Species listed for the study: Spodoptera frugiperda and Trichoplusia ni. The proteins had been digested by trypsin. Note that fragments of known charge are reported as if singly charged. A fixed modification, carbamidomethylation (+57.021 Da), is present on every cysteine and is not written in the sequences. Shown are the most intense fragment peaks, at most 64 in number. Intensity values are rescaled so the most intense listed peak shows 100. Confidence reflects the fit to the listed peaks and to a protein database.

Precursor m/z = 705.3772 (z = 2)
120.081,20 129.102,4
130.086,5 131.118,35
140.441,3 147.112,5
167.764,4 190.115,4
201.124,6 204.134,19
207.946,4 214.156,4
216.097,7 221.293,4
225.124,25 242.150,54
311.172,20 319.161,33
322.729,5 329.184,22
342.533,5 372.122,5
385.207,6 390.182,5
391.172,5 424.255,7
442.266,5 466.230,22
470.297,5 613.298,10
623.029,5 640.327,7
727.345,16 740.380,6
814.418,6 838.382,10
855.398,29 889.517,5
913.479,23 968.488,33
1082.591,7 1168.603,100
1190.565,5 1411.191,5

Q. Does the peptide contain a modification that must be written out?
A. Yes, list deamidation on N10.

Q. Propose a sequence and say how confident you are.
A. IQSLLQNFFN(deam)GK (prob. 99%)

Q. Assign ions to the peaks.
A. 120.081 -> imm. F; 129.102 -> y(1)-H2O; 130.086 -> y(1)-NH3; 147.112 -> y(1); 201.124 -> SL internal; 204.134 -> y(2); 214.156 -> a(2); 216.097 -> QS internal; 225.124 -> b(2)-NH3; 242.150 -> b(2); 311.172 -> b(3)-H2O; 319.161 -> y(3); 329.184 -> b(3); 424.255 -> b(4)-H2O; 442.266 -> b(4); 466.230 -> y(4); 613.298 -> y(5); 640.327 -> y(11)-NH3++; 727.345 -> y(6); 838.382 -> y(7)-NH3; 855.398 -> y(7); 968.488 -> y(8); 1168.603 -> y(10)

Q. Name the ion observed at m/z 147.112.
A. m/z 147.112 is identified as y(1), representing the last residue (K), charge 1+.

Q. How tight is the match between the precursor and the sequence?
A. Theoretical m/z 705.3748; mass error +3.4 ppm.

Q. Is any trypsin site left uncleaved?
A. None present.